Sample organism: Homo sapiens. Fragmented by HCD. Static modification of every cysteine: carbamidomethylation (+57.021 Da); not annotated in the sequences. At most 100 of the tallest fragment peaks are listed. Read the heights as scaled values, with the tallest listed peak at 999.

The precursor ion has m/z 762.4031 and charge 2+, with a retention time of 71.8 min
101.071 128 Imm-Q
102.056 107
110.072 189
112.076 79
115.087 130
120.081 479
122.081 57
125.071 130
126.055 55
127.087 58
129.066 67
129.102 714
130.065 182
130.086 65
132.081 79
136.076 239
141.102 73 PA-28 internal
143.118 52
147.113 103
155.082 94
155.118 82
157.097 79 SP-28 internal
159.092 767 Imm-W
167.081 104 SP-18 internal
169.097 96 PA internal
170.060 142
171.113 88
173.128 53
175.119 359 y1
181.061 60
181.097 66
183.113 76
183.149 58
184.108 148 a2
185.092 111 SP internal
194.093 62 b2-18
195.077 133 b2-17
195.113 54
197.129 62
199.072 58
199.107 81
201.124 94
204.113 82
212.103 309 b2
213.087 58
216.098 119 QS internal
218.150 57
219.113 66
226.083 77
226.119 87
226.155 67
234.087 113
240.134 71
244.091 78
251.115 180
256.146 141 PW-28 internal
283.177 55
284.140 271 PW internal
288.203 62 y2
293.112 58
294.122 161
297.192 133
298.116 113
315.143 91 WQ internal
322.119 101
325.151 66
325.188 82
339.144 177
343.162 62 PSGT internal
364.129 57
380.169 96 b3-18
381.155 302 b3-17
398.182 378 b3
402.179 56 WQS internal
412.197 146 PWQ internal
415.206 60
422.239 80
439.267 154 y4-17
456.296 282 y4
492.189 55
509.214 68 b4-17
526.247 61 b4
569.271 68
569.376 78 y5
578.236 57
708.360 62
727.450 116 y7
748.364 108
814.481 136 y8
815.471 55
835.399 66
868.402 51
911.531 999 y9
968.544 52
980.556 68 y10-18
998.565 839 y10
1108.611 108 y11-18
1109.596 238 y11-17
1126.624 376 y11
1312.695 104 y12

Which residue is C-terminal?
Arginine, symbol R.

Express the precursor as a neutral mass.
1522.792 Da, the result of (m/z minus 1.00728) times 2.

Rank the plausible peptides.
NPWQSPSGTLPALR (near certain)

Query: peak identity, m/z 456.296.
The peak at m/z 456.296 is assigned to y4, which represents the last 4 residues (PALR), charge 1+.

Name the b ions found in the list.
b2, b3 and b4.